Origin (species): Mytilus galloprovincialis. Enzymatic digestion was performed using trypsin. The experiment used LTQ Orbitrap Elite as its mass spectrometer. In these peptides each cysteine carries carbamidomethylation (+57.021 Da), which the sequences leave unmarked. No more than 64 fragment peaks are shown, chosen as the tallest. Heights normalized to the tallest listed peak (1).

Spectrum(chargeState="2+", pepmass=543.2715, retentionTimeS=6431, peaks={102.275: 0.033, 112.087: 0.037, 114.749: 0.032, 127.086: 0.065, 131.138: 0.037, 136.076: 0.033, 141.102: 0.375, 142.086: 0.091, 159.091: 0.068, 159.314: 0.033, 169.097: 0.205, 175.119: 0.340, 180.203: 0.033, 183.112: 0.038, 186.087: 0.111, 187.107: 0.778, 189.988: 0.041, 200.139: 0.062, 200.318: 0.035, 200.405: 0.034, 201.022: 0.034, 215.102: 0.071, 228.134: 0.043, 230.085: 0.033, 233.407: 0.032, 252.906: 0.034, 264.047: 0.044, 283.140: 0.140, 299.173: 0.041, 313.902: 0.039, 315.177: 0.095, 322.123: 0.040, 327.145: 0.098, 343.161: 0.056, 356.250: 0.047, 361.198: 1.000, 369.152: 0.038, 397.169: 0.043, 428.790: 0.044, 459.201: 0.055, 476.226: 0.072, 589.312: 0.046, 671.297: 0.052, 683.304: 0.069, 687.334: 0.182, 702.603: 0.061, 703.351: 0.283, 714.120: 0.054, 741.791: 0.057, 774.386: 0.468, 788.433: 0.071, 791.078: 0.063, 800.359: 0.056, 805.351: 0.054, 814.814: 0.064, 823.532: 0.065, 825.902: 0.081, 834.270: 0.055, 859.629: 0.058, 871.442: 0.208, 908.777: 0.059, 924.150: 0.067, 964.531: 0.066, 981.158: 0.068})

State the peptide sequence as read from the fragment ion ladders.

The precursor is at m/z 543.2715, its charge is 2+, and its neutral mass is 1084.528 Da.

y series (read from the C-terminus; start 19.018, water plus a proton):
y1 175.119: +156.101 = R
y2 361.198: +186.079 = W
y3 476.226: +115.028 = D
y4 589.312: +113.086 = L/I
y5 703.351: +114.039 = N
y6 774.386: +71.035 = A
y7 871.442: +97.056 = P
Step from the last y ion to MH+: 214.09 = maybe D + V; order not shown

So far the sequence reads (214.09 Da)PANLDWR, with masses in place of the unread parts. Read L as L or I.

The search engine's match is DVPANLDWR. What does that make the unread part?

DV accounts for the 214.09 gap (calc. 214.095).
The peptide's calculated mass is 1084.530 Da.

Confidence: 99%
Matched peaks: Imm-R-NH3 = 112.087; int(PA-CO) = 141.102; Imm-W = 159.091; int(PA) = 169.097; y1 = 175.119; int(AN) = 186.087; a2 = 187.107; int(NL-CO) = 200.139; b2 = 215.102; int(NL) = 228.134; int(PAN) = 283.140; int(ANL) = 299.173; int(NLD) = 343.161; y2 = 361.198; y3-NH3 = 459.201; y3 = 476.226; y4 = 589.312; y5 = 703.351; y6 = 774.386; y7 = 871.442